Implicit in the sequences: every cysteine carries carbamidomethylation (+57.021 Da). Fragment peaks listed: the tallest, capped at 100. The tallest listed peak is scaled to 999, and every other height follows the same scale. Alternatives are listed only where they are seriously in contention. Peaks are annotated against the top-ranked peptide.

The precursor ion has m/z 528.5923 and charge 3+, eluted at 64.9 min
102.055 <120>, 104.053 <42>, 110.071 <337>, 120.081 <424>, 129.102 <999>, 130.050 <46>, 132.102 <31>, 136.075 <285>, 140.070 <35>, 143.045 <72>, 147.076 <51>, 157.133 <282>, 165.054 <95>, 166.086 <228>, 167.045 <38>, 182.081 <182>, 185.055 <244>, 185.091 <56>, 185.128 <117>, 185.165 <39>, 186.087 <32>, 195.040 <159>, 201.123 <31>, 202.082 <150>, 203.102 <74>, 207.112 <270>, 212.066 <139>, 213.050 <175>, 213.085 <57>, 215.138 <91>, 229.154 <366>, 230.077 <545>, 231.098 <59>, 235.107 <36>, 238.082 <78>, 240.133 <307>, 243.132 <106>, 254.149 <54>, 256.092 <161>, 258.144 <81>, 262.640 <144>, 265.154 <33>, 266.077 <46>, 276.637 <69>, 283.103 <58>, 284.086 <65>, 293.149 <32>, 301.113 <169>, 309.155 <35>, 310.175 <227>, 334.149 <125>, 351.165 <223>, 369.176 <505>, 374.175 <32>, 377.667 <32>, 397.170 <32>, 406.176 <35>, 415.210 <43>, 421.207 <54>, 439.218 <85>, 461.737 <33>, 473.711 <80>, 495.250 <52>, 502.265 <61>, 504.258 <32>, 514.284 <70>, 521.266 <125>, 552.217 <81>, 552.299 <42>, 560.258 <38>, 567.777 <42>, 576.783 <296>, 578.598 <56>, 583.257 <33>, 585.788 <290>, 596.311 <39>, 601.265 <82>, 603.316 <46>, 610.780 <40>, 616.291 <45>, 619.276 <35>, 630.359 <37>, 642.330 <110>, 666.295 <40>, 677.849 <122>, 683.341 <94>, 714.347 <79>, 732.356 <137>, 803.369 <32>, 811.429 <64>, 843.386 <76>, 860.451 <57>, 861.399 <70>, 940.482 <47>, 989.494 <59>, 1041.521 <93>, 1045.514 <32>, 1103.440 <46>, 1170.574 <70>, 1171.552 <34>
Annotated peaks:
182.081	y1
310.175	y2
439.218	y3
552.299	y4
683.341	y5
811.429	y6
940.482	y7
1041.521	y8
521.266	y8²⁺
1170.574	y9
585.788	y9²⁺
642.330	y10²⁺
677.849	y11²⁺
230.077	b2
301.113	b3
293.149	y2-NH3
147.076	y2-NH3²⁺
421.207	y3-H2O
461.737	y7-H2O²⁺
576.783	y9-H2O²⁺
212.066	b2-H2O
213.050	b2-NH3
283.103	b3-H2O
284.086	b3-NH3
397.170	b4-NH3
202.082	a2
374.175	internal MIE
502.265	internal EKMI
102.055	Imm-E
104.053	Imm-M
136.075	Imm-Y
Top candidate: DNAIETEKMIEKY
Posterior probability: 99%
Formula: C68H110N16O25S; Calculated monoisotopic mass: 1582.7549 Da; Precursor error: +0.1 ppm; Matched intensity: 33%; Backbone bonds with an ion: 11 of 12; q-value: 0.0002; From protein: Spectrin beta chain, non-erythrocytic 1 (SPTBN1, Q01082); Species: Homo sapiens

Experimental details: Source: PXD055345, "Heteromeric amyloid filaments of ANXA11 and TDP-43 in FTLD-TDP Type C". Species: Homo sapiens. Sarkosyl-insoluble filaments were extracted from cortex of individuals with FTLD-TDP Type C and analysed by chymotryptic peptide mass spectrometry. The aim was to identify the proteins that make up the filaments, including ANXA11 together with TDP-43. Runs are STAGE-tip peptide fractions from two individuals. Experimental condition: material: prefrontal cortex, sarkosyl-insoluble filament extract; clinical group: FTLD-TDP type C; extract: sarkosyl-insoluble, chymotrypsin digest; fraction: 1. The protease used was chymotrypsin. Instrument and fragmentation method: Q Exactive Plus, HCD.